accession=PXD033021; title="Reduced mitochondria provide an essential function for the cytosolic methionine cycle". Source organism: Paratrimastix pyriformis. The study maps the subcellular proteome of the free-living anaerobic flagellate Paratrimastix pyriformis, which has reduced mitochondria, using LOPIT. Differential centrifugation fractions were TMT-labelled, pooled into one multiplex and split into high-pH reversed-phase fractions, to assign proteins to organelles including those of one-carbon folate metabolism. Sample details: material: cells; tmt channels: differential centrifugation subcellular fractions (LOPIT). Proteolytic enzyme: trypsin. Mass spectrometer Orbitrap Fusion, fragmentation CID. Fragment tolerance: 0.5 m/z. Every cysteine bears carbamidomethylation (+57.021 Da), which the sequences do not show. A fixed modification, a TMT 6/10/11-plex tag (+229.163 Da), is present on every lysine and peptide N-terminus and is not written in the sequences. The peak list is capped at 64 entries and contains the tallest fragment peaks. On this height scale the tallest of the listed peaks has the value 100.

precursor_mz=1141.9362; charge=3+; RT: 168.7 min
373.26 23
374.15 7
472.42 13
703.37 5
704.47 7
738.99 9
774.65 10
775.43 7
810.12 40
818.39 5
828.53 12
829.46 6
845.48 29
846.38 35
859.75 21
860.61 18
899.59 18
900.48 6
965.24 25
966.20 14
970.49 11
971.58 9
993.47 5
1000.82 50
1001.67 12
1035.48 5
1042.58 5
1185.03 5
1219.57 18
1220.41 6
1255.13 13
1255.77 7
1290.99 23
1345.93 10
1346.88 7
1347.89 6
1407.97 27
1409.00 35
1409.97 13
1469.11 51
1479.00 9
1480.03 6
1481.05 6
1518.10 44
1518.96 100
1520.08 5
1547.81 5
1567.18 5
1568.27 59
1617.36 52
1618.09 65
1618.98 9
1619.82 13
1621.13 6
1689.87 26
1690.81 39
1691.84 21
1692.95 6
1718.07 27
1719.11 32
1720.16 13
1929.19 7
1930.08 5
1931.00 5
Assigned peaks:
373.26: y3 +VVR
472.42: y4 +V
828.53: y7 +EQV
899.59: y8 +A
970.49: y9 +A
1407.97: y14
704.47: y14^2+
1479.00: y15 +A
1621.13: y17 +AA
1718.07: y18 +P
859.75: y18^2+
374.15: y3 isotope
829.46: y7 isotope
900.48: y8 isotope
1480.03: y15 isotope
1719.11: y18 isotope
Leading candidate: YWM[+15.9949]DPAPEDAAAAAPAAAPAVVAAAEQVVVVR via the M+1 peak
Assignment confidence: 0.55
Could also be: YWMDPAPEDAAAAAP[+15.9949]AAAPAVVAAAEQVVVVR via the M+1 peak (0.20)
Localization is not certain.
Neutral mass: 3422.787 Da (M+1 peak)